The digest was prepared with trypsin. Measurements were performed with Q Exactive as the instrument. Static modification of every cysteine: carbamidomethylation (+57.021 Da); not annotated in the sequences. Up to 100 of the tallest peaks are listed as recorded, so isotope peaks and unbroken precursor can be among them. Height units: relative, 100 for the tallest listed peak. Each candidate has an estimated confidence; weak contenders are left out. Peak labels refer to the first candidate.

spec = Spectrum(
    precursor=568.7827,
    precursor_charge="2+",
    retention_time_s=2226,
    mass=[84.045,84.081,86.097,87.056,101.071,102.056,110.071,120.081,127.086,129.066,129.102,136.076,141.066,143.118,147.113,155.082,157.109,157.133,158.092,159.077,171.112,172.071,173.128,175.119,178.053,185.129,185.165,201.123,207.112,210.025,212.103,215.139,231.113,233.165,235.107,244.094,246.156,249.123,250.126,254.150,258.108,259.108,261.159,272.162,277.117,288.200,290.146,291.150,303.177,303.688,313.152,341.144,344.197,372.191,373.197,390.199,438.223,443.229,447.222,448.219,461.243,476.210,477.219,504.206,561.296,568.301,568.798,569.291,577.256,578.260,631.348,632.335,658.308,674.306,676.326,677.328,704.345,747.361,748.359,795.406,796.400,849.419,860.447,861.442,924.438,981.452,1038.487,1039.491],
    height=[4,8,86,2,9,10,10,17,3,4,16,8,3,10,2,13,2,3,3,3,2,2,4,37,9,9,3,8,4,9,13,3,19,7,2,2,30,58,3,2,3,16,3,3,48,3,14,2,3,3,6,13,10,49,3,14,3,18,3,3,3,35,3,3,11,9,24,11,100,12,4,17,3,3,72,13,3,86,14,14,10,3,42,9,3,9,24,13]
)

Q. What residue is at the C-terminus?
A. R = arginine.

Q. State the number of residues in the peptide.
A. Peptide length = 10 residues.

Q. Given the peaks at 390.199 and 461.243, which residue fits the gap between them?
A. For a gap of 71.044, the match is alanine (A), with residue mass 71.037.

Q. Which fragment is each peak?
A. E-H2O immonium at 84.05, L/I immonium at 86.10, a1+ at 102.06, F immonium at 120.08, int(TG-H2O) at 141.07, int(AV-CO) at 143.12, y1-H2O+ at 157.11, int(LA-CO) at 157.13, y1-NH3+ at 158.09, int(TG) at 159.08, int(AV) at 171.11, int(VT-CO) at 173.13, y1+ at 175.12, int(LA) at 185.13, int(VT) at 201.12, int(FL-CO) at 233.17, a2+ at 249.12, a2+ M+1 at 250.13, int(AVT-H2O) at 254.15, b2-H2O+ at 259.11, int(FL) at 261.16, int(AVT) at 272.16, b2+ at 277.12, y2+ at 290.15, y2+ M+1 at 291.15, b3-H2O+ at 372.19, b3-H2O+ M+1 at 373.20, b3+ at 390.20, b4-H2O+ at 443.23, b4+ at 461.24, y4+ at 476.21, y5+ at 577.26, y5+ M+1 at 578.26, y6-H2O+ at 658.31, y6+ at 676.33, y6+ M+1 at 677.33, y7+ at 747.36, y7+ M+1 at 748.36, y8+ at 860.45

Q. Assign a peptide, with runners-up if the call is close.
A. EFLAVTGEDR (99%)

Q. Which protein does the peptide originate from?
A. Glycine cleavage T protein (RAM_46265, A0A9R0P7C6), residues 52 to 61.